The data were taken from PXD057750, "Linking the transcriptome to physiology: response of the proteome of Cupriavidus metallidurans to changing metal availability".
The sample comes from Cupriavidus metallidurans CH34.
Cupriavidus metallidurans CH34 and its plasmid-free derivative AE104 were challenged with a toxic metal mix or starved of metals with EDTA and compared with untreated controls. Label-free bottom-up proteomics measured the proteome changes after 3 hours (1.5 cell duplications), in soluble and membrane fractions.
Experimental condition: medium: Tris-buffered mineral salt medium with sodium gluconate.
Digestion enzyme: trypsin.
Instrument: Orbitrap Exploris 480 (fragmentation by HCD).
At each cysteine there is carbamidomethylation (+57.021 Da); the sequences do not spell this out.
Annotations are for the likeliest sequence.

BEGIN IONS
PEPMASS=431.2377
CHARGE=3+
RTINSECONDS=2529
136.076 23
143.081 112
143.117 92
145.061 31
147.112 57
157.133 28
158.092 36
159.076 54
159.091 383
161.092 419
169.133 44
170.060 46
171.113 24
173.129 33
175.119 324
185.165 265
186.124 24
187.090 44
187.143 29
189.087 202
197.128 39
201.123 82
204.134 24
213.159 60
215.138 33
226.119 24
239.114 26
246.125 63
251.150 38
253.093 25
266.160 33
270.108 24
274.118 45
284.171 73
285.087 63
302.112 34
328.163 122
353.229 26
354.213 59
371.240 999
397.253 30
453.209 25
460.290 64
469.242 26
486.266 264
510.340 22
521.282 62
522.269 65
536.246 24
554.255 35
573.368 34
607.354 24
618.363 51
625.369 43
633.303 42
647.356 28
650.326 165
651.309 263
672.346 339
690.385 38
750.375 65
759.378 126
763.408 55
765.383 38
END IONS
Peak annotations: y1 = 147.112, y2 = 284.171, y3 = 397.253, y4 = 510.340, y5 = 625.369, b2 = 201.123, b4 = 453.209, b5 = 554.255, y2-H2O = 266.160, y5-H2O = 607.354, b5-H2O = 536.246, a2 = 173.129
Likeliest peptide: VTHDTIDLLHK - very likely
Modified residues: none
Elemental formula: C57H94N16O18
Share of listed intensity explained: 8%
Backbone bonds with an ion: 8 of 10
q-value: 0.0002